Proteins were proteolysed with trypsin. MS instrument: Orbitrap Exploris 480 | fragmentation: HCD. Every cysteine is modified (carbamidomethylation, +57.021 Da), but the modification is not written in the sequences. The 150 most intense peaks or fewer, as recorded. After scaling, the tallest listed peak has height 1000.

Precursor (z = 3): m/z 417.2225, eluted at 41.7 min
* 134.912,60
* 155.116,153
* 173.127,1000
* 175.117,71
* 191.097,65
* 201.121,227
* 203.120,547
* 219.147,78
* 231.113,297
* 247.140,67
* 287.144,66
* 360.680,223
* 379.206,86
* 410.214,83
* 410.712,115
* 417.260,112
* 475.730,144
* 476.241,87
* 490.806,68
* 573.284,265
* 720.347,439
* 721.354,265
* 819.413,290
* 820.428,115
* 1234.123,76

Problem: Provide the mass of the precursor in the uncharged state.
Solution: With 1.00728 as the proton mass, (m/z − 1.00728) × 3 = 1248.646 Da.

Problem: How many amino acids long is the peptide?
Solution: Number of residues: 11.

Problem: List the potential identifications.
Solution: SLVMVFGHGFR (near certain, 99%)

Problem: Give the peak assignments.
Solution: {"173.127": "a2+", "175.117": "y1+", "201.121": "b2+", "203.120": "VM-CO internal", "219.147": "VF-CO internal", "231.113": "VM internal", "247.140": "VF internal", "287.144": "y5++", "360.680": "y6++", "379.206": "y3+", "410.214": "y7++", "475.730": "y8++", "573.284": "y5+", "720.347": "y6+", "721.354": "y6+ iso1", "819.413": "y7+"}

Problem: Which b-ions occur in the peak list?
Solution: b2.

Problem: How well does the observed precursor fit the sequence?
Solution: That is an error of +1.5 ppm, since the calculated m/z is 417.2219.